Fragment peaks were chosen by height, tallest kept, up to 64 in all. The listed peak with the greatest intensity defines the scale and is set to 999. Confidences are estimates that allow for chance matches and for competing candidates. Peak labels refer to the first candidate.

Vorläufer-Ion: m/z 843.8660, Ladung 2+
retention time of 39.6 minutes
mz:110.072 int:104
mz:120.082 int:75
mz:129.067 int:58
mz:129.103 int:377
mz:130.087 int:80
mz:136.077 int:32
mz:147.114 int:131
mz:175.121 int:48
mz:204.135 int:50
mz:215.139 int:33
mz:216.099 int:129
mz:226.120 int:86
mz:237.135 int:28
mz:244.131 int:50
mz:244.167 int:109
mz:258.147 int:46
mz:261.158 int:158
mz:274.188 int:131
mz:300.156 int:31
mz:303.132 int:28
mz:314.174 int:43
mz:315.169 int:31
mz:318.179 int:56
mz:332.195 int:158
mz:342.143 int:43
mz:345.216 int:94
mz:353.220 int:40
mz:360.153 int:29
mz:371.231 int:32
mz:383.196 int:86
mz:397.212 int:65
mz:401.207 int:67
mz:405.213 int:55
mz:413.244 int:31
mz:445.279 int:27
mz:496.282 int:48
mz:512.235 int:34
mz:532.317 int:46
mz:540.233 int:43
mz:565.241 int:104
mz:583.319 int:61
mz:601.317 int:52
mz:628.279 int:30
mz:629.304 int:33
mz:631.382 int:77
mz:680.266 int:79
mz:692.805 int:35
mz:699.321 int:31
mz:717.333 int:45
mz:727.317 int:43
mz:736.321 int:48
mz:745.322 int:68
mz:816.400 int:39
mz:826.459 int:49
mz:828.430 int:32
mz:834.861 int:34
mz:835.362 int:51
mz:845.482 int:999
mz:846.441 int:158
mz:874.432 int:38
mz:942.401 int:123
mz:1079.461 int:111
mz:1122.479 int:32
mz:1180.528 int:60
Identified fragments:
mz,ion
110.072,imm H
120.082,imm F
129.103,y1-H2O
130.087,y1-NH3
136.077,imm Y
147.114,y1
216.099,b2
244.131,y2-NH3
261.158,y2
303.132,b3
318.179,y3
342.143,b4-H2O
360.153,b4
405.213,y4
540.233,y9++
565.241,y5
680.266,y6
692.805,y12++
717.333,a7
727.317,b7-H2O
736.321,y13++
745.322,b7
834.861,precursor-H2O++
835.362,precursor-NH3++
942.401,y8
1079.461,y9
1122.479,b10
1180.528,y10
Best match: TNSGFTHVYDC(cam)SGNK - very high, 99%
Mods: carbamidomethylation on C11; Monoisotopic mass: 1685.7104 Da; Precursor mass error: +4.2 ppm; Explained intensity: 42%; Backbone bonds with an ion: 12 of 14; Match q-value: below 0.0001; Protein: Ife2p (IFE2, A0A1D8PSZ0); Location: 317-331; Residues whose order the peaks leave open: T1-N2, V8-Y9

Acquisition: Organism(s): Candida albicans. Isolated mitochondria; filter-aided sample preparation with trypsin digestion on 30 kDa spin filters; LC-MS/MS on an LTQ Orbitrap Elite. Recorded for this sample: material: isolated mitochondria; extract: FASP trypsin digest. Digestion enzyme: trypsin. The fragmentation method was HCD, and the measurements were made on LTQ Orbitrap Elite.